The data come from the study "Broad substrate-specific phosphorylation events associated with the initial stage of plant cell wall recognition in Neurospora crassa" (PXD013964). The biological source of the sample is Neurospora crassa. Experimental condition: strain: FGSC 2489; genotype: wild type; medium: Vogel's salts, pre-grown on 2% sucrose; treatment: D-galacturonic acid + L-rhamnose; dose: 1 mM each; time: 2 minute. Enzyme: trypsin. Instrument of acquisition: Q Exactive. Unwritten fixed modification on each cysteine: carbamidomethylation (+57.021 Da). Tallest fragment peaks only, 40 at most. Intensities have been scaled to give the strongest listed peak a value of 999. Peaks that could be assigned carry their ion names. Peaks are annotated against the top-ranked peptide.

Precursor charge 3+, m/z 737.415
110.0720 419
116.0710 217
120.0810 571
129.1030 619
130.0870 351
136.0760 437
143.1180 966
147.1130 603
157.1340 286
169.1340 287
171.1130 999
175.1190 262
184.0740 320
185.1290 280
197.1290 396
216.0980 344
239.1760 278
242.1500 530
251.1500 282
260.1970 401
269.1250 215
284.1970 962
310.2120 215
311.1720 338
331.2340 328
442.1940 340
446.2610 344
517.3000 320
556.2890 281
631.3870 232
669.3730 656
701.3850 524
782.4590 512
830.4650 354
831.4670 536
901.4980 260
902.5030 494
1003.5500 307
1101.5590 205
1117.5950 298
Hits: no confident match